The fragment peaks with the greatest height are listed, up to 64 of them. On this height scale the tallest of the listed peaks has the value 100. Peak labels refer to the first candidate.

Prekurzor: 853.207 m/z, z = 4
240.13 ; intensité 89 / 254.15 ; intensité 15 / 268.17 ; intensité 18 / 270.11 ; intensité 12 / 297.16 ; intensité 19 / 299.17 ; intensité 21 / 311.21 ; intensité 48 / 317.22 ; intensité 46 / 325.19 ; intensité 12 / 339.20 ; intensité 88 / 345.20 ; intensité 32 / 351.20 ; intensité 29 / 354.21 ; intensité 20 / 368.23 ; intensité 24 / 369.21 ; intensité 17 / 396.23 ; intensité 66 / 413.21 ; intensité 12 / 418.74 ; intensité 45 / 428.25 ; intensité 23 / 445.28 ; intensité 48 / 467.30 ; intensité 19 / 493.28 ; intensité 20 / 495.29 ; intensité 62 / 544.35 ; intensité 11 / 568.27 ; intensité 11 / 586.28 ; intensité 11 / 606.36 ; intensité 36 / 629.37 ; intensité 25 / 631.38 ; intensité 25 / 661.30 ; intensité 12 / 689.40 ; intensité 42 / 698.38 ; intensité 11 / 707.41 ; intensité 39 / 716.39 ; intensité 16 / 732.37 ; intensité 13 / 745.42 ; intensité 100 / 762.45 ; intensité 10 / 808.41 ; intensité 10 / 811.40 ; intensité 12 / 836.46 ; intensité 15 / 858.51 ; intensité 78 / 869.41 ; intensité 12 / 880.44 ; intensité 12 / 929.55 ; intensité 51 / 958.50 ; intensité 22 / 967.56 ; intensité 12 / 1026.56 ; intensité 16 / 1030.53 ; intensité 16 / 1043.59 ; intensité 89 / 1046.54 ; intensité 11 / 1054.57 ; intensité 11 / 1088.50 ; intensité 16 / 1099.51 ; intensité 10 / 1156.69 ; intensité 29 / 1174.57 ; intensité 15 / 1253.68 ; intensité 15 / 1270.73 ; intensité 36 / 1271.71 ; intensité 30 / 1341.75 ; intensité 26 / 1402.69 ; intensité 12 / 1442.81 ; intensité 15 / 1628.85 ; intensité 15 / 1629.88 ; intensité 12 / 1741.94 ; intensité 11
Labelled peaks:
mz,ion
240.13,int. PAA
254.15,b3
268.17,int. VPA
299.17,int. ANL
317.22,y3
325.19,b4
339.20,int. VPAA
368.23,a5
369.21,int. PGIT
396.23,b5
413.21,int. ANLN
428.25,y4-NH3
445.28,y4
467.30,a6
493.28,int. PAAVPG
495.29,b6
544.35,y5
629.37,int. PGITFL
631.38,y6
745.42,y7
762.45,b9
858.51,y8
929.55,y9
1026.56,y10-NH3
1043.59,y10
1156.69,y11
1253.68,y12-NH3
1270.73,y12
1341.75,y13
1442.81,y14
1628.85,y16
1741.94,y17
Ranked matches:
1. GVPAAVPGITFLSGGQSELDATANLNAINSVQLGK	0.99
PTMs: none | Molecular formula: C149H245N41O50 | Explained intensity: 64% | Bond coverage: 19 of 34 | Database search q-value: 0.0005 | Measured neutral mass: 3408.799 Da

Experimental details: Digestion enzyme: trypsin. Fragmentation = HCD.